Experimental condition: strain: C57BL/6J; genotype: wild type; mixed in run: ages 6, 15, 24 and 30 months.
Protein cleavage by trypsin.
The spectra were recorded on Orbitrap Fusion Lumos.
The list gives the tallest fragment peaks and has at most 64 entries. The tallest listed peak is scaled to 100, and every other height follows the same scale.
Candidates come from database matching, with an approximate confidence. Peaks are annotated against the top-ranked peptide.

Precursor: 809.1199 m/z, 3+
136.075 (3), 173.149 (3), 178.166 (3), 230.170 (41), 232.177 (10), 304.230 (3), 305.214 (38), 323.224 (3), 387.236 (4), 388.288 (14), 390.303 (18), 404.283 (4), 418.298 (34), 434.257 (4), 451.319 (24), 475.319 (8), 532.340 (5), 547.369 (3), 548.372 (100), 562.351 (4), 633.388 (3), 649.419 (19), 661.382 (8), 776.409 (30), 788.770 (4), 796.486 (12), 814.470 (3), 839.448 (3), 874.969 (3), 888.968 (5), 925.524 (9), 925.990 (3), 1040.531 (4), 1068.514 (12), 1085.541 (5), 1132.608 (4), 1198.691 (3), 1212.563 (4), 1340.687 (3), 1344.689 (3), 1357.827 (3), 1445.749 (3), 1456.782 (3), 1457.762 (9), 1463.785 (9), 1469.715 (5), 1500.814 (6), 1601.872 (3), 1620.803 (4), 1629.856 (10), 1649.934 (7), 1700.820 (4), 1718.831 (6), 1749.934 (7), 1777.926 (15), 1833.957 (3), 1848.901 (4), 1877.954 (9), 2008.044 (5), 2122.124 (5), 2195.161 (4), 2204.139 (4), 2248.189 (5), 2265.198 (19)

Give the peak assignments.
451.319 = y1 +K[+304.2071], 548.372 = y2 +P, 649.419 = y3 +T, 796.486 = y4 +F, 925.524 = y5 +E, 1357.827 = y6 +K[+304.2071], 1649.934 = y8 +YE, 2008.044 = y12, 418.298 = b1 +[+304.2071]-I, 475.319 = b2 +G, 532.340 = b3 +G, 661.382 = b4 +E, 776.409 = b5 +D, 1068.514 = b7 +YE, 1500.814 = b8 +K[+304.2071], 1629.856 = b9 +E, 888.968 = b10(2+) +F, 390.303 = a1, 633.388 = a4, 1601.872 = a9, 562.351 = int. EK[+304.2071], 136.075 = imm Y, 305.214 = tag ion

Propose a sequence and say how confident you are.
[+304.2071]-IGGEDYEK[+304.2071]EFTPK[+304.2071]
Probability correct: 0.99

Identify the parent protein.
Indolethylamine N-methyltransferase (Inmt, P40936), residues 7 to 19.

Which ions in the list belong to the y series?
y1, y2, y3, y4, y5, y6, y8 and y12.